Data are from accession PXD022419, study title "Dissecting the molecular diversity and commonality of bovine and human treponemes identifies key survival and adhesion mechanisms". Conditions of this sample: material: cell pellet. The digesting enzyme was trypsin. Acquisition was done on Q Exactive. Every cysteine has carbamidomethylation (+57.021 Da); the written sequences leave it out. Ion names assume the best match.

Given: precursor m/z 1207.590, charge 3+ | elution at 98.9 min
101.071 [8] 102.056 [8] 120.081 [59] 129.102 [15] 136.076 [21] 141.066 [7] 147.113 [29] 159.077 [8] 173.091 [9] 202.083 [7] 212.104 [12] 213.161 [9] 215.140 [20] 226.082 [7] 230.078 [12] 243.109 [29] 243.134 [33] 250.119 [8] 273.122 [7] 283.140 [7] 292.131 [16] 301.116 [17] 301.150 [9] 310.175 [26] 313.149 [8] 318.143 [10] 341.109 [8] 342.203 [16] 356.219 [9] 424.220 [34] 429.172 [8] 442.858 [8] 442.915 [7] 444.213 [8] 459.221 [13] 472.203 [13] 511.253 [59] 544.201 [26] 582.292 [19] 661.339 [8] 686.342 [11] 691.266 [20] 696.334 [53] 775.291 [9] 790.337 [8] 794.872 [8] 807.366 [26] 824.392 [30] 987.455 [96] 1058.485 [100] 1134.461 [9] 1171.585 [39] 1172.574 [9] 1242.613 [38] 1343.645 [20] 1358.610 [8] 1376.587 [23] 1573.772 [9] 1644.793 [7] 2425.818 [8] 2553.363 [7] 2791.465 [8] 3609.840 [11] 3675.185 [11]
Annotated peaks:
101.071,immonium Q
102.056,immonium E
120.081,immonium F
129.102,y1-H2O
136.076,immonium Y
147.113,y1
159.077,a2
173.091,int AT
202.083,int SN
213.161,int VL
215.140,int TL
230.078,int DN
243.109,int NQ
243.134,int LE
273.122,a3
283.140,int ATQ-H2O
292.131,int YQ
301.116,b3
301.150,int ATQ
310.175,y2
342.203,int LEV
356.219,int LEL
424.220,y3
429.172,b4
444.213,int TLND
472.203,int NDLE
511.253,y4
544.201,b5
582.292,y5
691.266,b6
696.334,y6
775.291,b7-NH3
807.366,y7-NH3
824.392,y7
987.455,y8
1058.485,y9
1134.461,b10
1171.585,y10
1242.613,y11
1343.645,y12
1358.610,b12-H2O
1376.587,b12
ID: ADNQDFTLNDLEVLELFATQTALAYQNASNYK, probability 0.99
Formula: C160H242N40O56
Order not shown by the fragments: A1-N3, T7-D10, L11-E12, V13-Q20